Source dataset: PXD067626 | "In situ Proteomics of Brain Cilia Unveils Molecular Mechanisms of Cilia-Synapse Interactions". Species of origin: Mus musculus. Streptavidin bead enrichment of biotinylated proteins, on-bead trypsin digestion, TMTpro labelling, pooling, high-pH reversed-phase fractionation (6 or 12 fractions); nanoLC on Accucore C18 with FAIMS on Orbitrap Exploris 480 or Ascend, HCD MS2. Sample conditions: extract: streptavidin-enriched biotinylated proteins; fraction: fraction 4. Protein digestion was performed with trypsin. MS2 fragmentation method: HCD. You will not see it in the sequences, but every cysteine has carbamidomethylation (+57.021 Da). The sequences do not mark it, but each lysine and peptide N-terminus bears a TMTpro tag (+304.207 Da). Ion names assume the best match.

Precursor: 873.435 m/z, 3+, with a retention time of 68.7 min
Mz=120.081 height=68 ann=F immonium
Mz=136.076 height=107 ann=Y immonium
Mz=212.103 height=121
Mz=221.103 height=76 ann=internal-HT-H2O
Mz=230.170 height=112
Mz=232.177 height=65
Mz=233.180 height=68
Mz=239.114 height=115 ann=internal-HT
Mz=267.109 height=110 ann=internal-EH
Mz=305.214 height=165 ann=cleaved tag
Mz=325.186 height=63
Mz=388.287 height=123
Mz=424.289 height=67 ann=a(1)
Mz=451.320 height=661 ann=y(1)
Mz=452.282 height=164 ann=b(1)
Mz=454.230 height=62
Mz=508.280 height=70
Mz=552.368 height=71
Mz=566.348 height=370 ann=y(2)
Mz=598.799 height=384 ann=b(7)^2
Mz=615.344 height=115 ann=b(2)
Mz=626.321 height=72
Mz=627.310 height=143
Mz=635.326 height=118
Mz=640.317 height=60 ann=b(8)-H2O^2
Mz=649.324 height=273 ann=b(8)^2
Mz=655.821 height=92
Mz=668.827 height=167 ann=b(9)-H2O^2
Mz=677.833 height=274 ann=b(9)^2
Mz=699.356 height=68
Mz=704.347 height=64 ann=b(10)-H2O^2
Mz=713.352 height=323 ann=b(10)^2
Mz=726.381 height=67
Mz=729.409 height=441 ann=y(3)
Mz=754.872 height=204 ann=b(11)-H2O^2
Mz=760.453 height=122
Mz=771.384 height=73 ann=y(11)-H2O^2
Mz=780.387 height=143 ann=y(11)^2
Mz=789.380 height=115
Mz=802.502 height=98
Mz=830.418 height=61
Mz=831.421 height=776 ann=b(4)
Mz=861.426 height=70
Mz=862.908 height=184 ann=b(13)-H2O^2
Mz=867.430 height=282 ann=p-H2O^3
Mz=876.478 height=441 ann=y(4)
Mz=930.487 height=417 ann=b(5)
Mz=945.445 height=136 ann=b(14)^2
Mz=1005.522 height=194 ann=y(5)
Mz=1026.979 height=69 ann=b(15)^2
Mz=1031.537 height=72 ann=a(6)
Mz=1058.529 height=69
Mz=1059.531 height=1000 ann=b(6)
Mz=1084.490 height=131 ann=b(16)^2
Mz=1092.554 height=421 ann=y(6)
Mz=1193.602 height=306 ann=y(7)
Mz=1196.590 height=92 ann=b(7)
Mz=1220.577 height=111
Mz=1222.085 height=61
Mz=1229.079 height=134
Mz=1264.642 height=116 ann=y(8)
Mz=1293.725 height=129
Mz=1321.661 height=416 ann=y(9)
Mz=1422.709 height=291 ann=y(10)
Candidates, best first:
1. FYTDVEHTGATSEFYDK - 0.99
Modifications: only the fixed ones; Bonds covered: 15 of 16; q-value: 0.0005; Precursor neutral mass: 2617.283 Da